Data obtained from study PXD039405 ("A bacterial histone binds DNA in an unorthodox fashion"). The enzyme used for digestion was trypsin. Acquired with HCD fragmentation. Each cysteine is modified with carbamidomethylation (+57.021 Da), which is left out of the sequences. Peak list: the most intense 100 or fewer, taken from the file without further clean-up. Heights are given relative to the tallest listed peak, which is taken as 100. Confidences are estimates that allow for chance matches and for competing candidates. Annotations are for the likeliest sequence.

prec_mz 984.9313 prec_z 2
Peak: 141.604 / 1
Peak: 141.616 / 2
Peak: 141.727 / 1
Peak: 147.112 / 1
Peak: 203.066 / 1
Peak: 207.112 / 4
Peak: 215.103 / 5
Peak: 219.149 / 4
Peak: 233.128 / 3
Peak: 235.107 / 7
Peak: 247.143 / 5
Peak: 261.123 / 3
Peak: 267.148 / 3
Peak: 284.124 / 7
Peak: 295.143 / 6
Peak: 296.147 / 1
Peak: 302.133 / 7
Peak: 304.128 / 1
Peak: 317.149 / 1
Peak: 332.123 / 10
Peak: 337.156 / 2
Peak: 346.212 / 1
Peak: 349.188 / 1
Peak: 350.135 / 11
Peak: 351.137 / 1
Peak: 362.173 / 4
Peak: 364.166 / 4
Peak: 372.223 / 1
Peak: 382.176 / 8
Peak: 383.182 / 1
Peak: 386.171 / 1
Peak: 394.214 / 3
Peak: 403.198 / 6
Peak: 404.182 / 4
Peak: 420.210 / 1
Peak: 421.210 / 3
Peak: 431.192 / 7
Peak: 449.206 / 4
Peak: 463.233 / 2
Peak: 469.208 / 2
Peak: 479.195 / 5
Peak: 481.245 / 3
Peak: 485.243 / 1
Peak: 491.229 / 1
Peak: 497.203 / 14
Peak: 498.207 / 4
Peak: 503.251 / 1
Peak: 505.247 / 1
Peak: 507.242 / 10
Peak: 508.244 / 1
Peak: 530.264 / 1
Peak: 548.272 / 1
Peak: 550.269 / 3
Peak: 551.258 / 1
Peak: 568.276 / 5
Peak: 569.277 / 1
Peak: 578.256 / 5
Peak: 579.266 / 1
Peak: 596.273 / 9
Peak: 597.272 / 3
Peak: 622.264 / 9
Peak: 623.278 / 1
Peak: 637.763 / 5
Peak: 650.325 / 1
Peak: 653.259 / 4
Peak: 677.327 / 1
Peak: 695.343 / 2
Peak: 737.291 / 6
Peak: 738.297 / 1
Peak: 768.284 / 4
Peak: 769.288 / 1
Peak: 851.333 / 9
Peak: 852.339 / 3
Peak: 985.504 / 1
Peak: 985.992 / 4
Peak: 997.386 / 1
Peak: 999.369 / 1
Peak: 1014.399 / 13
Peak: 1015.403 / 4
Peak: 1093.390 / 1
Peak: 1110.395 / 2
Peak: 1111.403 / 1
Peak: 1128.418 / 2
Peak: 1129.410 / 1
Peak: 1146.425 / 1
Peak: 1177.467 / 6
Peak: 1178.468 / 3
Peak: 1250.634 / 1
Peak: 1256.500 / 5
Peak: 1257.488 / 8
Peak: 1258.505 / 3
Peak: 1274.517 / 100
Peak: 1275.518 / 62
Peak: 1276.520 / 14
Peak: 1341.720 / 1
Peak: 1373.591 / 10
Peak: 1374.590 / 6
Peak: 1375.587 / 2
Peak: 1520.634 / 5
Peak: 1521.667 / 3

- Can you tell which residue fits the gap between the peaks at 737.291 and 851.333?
  Difference 114.042, in line with asparagine (N) (residue mass 114.043).

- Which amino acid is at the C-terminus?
  It is lysine (K).

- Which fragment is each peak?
  y1 at 147.11 | y4 at 420.21 | y5 at 507.24 | y6 at 622.26 | y7 at 737.29 | y8 at 851.33 | y9 at 1014.40 | y10 at 1177.47 | y11 at 1274.52 | y11²⁺ at 637.76 | y12 at 1373.59 | y13 at 1520.63 | b2 at 215.10 | b3 at 302.13 | b4 at 449.21 | b5 at 596.27 | b6 at 695.34 | y9-NH3 at 997.39 | y11-H2O at 1256.50 | y11-NH3 at 1257.49 | b3-H2O at 284.12 | b4-H2O at 431.19 | b5-H2O at 578.26 | b6-H2O at 677.33 | a4 at 421.21 | a5 at 568.28 | int N[Deamidated]S at 203.07 | int SF-CO at 207.11 | int FV-CO at 219.15 | int PY-CO at 233.13 | int SF at 235.11 | int FV at 247.14 | int PY at 261.12 | int FF-CO at 267.15 | int FF at 295.14 | int N[Deamidated]SF-H2O at 332.12 | int N[Deamidated]SF at 350.14 | int SFF-H2O at 364.17 | int SFF at 382.18 | int FFV at 394.21 | int SFFV at 481.25 | int N[Deamidated]SFF at 497.20 | int PYYND at 653.26 | int PYYNDD at 768.28 | int FF M+1 at 296.15 | int N[Deamidated]SF M+1 at 351.14 | int SFF M+1 at 383.18 | int N[Deamidated]SFF M+1 at 498.21 | y5 M+1 at 508.24 | a5 M+1 at 569.28 | b5 M+1 at 597.27 | y7 M+1 at 738.30 | int PYYNDD M+1 at 769.29 | y8 M+1 at 852.34 | y9 M+1 at 1015.40 | y10 M+1 at 1178.47 | y11 M+1 at 1275.52 | y11 M+2 at 1276.52 | y12 M+1 at 1374.59 | y12 M+2 at 1375.59

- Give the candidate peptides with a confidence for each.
  VN[Deamidated]SFFVPYYNDDSGSEK - 98%